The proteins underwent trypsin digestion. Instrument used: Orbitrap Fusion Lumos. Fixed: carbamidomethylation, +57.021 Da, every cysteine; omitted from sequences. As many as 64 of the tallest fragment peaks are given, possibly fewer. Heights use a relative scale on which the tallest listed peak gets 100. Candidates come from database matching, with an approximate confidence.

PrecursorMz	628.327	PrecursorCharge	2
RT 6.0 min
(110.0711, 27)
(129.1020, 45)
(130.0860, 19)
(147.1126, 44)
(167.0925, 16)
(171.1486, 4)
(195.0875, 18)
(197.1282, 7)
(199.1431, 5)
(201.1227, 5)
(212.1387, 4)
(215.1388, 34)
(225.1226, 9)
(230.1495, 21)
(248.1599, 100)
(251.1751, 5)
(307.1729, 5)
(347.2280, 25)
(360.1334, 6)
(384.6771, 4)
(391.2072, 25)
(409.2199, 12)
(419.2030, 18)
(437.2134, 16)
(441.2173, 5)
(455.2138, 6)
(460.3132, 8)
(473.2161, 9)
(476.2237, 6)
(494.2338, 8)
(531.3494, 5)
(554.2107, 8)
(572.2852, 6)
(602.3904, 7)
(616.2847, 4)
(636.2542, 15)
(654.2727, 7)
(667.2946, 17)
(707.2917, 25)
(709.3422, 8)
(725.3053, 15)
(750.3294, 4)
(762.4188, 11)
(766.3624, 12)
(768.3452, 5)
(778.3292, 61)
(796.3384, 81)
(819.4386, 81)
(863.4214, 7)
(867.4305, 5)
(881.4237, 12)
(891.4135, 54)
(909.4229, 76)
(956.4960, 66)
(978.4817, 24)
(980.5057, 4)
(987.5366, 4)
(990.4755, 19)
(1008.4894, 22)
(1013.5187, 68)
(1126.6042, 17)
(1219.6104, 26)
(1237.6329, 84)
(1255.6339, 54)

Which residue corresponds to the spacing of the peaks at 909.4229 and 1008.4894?
A difference of 99.0665 is observed; it matches valine (V), residue mass 99.0684.

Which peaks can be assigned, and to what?
imm. H at 110.0711, y1-H2O at 129.1020, y1-NH3 at 130.0860, y1 at 147.1126, int(VT) at 201.1227, y2-H2O at 230.1495, y2 at 248.1599, y3 at 347.2280, b7²⁺ at 455.2138, y4 at 460.3132, b5 at 667.2946, a6 at 768.3452, b6-H2O at 778.3292, b6 at 796.3384, a7 at 881.4237, b7-H2O at 891.4135, b7 at 909.4229, b8-H2O at 990.4755, b8 at 1008.4894, y9 at 1126.6042

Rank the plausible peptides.
EM[Oxidation]HRPELVTK
Match probability: 0.99

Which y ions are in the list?
y1, y2, y3, y4 and y9.

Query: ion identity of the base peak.
Ion: y2. m/z: 248.1599. Corresponds to the last 2 residues (TK), charge 1+.